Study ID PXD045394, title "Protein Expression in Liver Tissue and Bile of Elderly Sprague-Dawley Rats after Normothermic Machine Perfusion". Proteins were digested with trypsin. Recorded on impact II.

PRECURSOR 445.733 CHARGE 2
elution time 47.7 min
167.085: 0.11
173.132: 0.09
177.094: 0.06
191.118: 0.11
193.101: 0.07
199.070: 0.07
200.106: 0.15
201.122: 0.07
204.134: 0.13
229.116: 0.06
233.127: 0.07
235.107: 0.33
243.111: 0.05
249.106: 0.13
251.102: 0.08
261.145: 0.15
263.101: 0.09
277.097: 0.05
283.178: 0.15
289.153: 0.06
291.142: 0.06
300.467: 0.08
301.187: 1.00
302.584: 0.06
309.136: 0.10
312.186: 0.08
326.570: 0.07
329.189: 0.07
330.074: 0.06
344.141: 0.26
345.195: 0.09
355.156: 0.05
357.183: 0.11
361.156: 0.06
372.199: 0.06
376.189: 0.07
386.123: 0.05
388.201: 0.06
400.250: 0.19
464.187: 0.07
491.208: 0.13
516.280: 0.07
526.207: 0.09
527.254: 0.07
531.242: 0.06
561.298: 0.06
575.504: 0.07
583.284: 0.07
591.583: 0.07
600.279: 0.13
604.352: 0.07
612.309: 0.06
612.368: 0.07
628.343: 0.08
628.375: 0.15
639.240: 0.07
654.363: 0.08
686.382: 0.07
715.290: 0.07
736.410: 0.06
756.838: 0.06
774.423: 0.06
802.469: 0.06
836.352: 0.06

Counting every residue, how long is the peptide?
Residue count: 8.

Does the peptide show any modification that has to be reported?
No, none.

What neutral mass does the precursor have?
889.451 Da; that is (m/z − 1.00728) times 2.

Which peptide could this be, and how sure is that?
{"FDIDVPGK": "secure, 98%"}

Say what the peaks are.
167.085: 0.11 [?]
173.132: 0.09 [?]
177.094: 0.06 [?]
191.118: 0.11 [?]
193.101: 0.07 [?]
199.070: 0.07 [?]
200.106: 0.15 [?]
201.122: 0.07 [?]
204.134: 0.13 [y2]
229.116: 0.06 [?]
233.127: 0.07 [?]
235.107: 0.33 [a2]
243.111: 0.05 [?]
249.106: 0.13 [?]
251.102: 0.08 [?]
261.145: 0.15 [?]
263.101: 0.09 [b2]
277.097: 0.05 [?]
283.178: 0.15 [y3-18]
289.153: 0.06 [?]
291.142: 0.06 [?]
300.467: 0.08 [?]
301.187: 1.00 [y3]
302.584: 0.06 [?]
309.136: 0.10 [?]
312.186: 0.08 [?]
326.570: 0.07 [?]
329.189: 0.07 [?]
330.074: 0.06 [?]
344.141: 0.26 [?]
345.195: 0.09 [?]
355.156: 0.05 [?]
357.183: 0.11 [?]
361.156: 0.06 [?]
372.199: 0.06 [y7^2+]
376.189: 0.07 [b3]
386.123: 0.05 [?]
388.201: 0.06 [?]
400.250: 0.19 [y4]
464.187: 0.07 [?]
491.208: 0.13 [b4]
516.280: 0.07 [?]
526.207: 0.09 [?]
527.254: 0.07 [?]
531.242: 0.06 [?]
561.298: 0.06 [?]
575.504: 0.07 [?]
583.284: 0.07 [?]
591.583: 0.07 [?]
600.279: 0.13 [?]
604.352: 0.07 [?]
612.309: 0.06 [?]
612.368: 0.07 [?]
628.343: 0.08 [?]
628.375: 0.15 [y6]
639.240: 0.07 [?]
654.363: 0.08 [?]
686.382: 0.07 [?]
715.290: 0.07 [?]
736.410: 0.06 [?]
756.838: 0.06 [?]
774.423: 0.06 [?]
802.469: 0.06 [?]
836.352: 0.06 [?]

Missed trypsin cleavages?
None present.

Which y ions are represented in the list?
y2, y3, y4, y6 and y7.

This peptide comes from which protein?
Omega-amidase NIT2 (Nit2, Q497B0), residues 116 to 123.